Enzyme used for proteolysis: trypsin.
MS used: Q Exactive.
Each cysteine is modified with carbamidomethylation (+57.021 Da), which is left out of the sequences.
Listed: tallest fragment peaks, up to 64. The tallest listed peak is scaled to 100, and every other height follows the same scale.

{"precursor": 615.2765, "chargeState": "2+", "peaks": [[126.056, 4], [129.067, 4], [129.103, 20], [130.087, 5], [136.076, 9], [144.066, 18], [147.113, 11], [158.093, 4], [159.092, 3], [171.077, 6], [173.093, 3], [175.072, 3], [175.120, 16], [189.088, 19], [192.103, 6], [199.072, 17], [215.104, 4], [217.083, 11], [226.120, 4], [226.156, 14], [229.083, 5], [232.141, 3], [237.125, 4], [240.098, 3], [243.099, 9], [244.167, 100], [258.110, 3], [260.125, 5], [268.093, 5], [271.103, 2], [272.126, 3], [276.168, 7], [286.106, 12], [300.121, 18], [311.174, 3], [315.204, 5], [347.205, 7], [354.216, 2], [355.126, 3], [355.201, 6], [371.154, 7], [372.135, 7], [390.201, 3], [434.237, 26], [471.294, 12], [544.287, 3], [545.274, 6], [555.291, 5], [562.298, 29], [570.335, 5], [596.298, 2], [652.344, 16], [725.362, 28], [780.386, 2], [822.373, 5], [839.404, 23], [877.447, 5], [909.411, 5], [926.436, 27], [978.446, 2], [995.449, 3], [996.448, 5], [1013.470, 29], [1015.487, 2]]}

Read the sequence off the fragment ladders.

The precursor appears at m/z 615.2765 with charge 2+; its neutral mass is 1228.538 Da.

y ladder, starting at 19.018 for water plus a proton, read from the C-terminus:
y1 175.120: +156.102 = R
y2 276.168: +101.048 = T
y3 347.205: +71.037 = A
y4 434.237: +87.032 = S
y5 562.298: +128.061 = Q
y6 725.362: +163.064 = Y
y7 839.404: +114.042 = N
y8 926.436: +87.032 = S
y9 1013.470: +87.034 = S
Taking the last y ion from MH+ leaves 216.08 = maybe D + T, or E + S; order not shown

From these steps alone: [gap 216.08]SSNYQSATR.

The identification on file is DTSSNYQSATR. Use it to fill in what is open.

The gap of 216.08 is DT, calculated 216.075.
Calculated mass 1228.532 Da; observed 1228.538 Da.

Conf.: very high, 99%
Fragment annotation: 136.076 Y immonium, 158.093 y1-NH3, 173.093 int(AT), 175.072 int(SS), 175.120 y1, 189.088 a2, 199.072 b2-H2O, 217.083 b2, 260.125 int(SAT), 276.168 y2, 286.106 b3-H2O, 347.205 y3, 434.237 y4, 544.287 y5-H2O, 545.274 y5-NH3, 562.298 y5, 725.362 y6, 822.373 y7-NH3, 839.404 y7, 909.411 y8-NH3, 926.436 y8, 996.448 y9-NH3, 1013.470 y9